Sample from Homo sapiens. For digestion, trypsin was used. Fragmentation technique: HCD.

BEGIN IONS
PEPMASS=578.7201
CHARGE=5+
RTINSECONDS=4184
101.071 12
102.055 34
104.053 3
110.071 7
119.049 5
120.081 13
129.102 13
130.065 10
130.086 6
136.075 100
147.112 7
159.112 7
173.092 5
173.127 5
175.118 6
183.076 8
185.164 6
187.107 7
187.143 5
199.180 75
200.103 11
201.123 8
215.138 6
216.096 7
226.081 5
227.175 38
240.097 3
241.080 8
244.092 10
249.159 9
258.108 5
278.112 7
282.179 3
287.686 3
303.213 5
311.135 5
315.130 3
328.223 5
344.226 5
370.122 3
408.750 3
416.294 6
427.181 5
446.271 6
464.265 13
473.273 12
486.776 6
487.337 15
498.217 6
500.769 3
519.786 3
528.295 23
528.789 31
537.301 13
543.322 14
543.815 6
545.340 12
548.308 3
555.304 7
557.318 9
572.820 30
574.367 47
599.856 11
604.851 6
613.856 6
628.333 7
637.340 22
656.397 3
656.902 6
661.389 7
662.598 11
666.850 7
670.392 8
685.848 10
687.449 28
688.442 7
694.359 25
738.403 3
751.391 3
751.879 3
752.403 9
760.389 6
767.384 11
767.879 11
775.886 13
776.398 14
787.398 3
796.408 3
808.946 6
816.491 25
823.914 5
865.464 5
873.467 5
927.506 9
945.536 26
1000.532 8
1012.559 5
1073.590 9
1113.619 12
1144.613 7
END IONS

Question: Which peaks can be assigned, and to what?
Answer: 147.11 y1; 303.21 y2; 416.29 y3; 487.34 y4; 574.37 y5; 287.69 y5²⁺; 687.45 y6; 344.23 y6²⁺; 816.49 y7; 408.75 y7²⁺; 945.54 y8; 473.27 y8²⁺; 1073.59 y9; 537.30 y9²⁺; 1144.61 y10; 572.82 y10²⁺; 637.34 y11²⁺; 694.36 y12²⁺; 775.89 y13²⁺; 227.18 b2; 328.22 b3; 528.30 b5; 464.27 b8²⁺; 613.86 b11²⁺; 670.39 b12²⁺; 808.95 b14²⁺; 873.47 b15²⁺; 129.10 y1-H2O; 130.09 y1-NH3; 528.79 y9-NH3²⁺; 628.33 y11-H2O²⁺; 685.85 y12-NH3²⁺; 767.38 y13-NH3²⁺; 823.91 y14-NH3²⁺; 604.85 b11-H2O²⁺; 661.39 b12-H2O²⁺; 199.18 a2; 159.11 SV-CO internal; 173.09 TA internal; 173.13 LS-CO internal; 187.11 SV internal; 187.14 LT-CO internal; 200.10 AQ internal; 201.12 LS internal; 215.14 LT internal; 216.10 NE-CO internal; 226.08 NE-H2O internal; 240.10 QE-H2O internal; 244.09 NE internal; 258.11 QE internal; 278.11 YN internal; 315.13 NEA internal; 101.07 imm. Q; 102.06 imm. E; 136.08 imm. Y; 767.88 y13-NH3²⁺ 13C

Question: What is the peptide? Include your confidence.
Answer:
1) LLTAERDKLSVLYNEAQEELSALRK: 99%

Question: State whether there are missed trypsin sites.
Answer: The missed-cleavage count is 3, with no cut after R6, K8 and R24.

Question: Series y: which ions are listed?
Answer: y1, y2, y3, y4, y5, y6, y7, y8, y9, y10, y11, y12 and y13.

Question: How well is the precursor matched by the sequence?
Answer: Calc. m/z 578.7194, error +1.2 ppm.